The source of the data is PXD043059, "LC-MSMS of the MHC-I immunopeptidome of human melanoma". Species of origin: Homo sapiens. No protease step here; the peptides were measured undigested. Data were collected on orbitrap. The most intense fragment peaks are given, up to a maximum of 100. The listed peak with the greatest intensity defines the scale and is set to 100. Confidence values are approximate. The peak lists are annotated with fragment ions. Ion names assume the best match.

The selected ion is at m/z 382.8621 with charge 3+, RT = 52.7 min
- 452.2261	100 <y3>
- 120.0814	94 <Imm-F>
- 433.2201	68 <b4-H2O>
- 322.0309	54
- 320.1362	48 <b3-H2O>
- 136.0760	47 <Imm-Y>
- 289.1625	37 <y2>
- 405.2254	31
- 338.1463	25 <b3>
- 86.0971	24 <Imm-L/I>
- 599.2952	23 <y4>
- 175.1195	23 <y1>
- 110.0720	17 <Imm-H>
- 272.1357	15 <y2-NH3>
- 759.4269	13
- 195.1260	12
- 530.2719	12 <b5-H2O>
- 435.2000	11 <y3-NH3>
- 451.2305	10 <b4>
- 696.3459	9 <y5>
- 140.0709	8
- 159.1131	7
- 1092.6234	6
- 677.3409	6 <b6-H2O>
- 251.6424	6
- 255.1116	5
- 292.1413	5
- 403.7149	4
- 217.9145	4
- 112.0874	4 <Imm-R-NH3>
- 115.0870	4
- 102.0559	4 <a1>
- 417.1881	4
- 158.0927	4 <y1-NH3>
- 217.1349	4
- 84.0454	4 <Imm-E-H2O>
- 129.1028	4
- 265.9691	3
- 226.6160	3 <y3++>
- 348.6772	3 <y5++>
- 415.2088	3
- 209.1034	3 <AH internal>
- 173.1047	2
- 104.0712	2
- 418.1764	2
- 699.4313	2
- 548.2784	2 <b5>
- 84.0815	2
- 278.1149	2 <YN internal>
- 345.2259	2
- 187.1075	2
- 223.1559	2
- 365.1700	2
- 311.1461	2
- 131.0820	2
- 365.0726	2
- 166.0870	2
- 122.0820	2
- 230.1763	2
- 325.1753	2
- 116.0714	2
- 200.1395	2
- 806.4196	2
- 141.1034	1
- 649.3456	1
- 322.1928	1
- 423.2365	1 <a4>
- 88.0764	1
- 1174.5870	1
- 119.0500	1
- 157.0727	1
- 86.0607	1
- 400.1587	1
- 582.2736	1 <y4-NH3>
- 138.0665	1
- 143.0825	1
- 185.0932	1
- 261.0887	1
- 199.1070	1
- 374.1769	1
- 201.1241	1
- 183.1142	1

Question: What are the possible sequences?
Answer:
* EAHIPFYNR (confidence 0.99)

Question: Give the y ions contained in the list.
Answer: y1, y2, y3, y4 and y5.

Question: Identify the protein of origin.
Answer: AP-5 complex subunit mu-1 (AP5M1, Q9H0R1), residues 355 to 363.